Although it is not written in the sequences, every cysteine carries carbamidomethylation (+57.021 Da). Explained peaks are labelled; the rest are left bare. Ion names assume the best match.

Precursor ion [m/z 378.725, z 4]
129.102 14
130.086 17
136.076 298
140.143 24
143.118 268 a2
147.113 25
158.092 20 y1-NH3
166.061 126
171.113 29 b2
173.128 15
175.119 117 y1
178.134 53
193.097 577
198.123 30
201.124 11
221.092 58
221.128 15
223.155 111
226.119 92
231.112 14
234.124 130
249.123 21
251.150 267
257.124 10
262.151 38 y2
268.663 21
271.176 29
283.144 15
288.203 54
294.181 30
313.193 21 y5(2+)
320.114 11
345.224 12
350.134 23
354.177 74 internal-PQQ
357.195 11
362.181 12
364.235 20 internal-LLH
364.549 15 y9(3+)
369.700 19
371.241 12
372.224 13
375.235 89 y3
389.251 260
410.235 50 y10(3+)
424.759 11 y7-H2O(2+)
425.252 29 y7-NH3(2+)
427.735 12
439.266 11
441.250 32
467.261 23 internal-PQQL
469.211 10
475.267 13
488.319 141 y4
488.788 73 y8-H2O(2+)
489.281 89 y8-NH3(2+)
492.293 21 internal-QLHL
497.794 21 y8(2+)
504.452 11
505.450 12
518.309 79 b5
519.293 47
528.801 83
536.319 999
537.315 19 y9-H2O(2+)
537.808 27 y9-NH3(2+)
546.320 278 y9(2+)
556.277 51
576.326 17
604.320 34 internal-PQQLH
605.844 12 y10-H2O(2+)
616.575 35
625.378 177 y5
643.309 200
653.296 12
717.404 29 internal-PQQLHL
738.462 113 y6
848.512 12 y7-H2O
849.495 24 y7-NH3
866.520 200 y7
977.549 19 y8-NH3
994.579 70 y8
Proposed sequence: GLLHPQQLHLLSR
Confidence in the match: very high, 99%
Next best: nothing close
Chemical formula: C68H114N22O17
Calculated mass: 1510.8732 Da
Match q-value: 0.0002
Protein's organism: Homo sapiens
Measured neutral mass: 1510.871 Da
Stretches of unproven order: G1-L2

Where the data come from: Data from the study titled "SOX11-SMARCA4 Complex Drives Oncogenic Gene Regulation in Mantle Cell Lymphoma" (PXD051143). The biological source of the sample is Homo sapiens. Experimental condition: strain: JVM2; material: nuclear protein extract; genotype: BioID2-SOX11 fusion; treatment: doxycycline 0.1 ug/mL and biotin 50 uM; time: 24 h; extract: streptavidin pull-down of biotinylated proteins. Proteins were subjected to digestion with trypsin. Recorded with HCD fragmentation (instrument: Orbitrap Fusion Lumos).